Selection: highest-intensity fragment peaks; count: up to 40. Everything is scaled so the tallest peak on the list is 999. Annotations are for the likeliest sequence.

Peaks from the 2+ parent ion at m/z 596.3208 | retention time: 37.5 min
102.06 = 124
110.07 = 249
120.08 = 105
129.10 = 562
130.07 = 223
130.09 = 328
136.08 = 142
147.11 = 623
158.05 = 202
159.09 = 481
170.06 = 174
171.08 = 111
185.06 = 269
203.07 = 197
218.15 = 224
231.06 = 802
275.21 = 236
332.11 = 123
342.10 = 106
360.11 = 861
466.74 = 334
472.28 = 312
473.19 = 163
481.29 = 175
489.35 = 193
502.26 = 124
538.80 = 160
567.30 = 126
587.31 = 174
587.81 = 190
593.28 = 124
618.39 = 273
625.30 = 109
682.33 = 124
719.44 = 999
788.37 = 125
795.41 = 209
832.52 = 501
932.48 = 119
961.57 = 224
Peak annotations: y6 719.44; b3 360.11; b2 231.06; y1 147.11; y1-H2O 129.10; y7 832.52; y1-NH3 130.09; y8-H2O++ 472.28; y5 618.39; y2 275.21; y8 961.57; a2 203.07; y4 489.35; precursor-NH3++ 587.81; y8++ 481.29; precursor-H2O++ 587.31; b4 473.19; y9++ 538.80; imm E 102.06; a3 332.11; b3-H2O 342.10
Candidate peptides:
1. N[+0.9840]DELTETLKK (confident)
Elemental formula: C50H86N12O21
Bonds covered: 8 of 9
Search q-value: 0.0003
Protein's organism: Carnobacterium maltaromaticum

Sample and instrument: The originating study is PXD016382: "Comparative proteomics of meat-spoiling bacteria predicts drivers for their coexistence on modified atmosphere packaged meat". The digestion used trypsin. MS2 spectra: HCD, acquired on Q Exactive HF-X.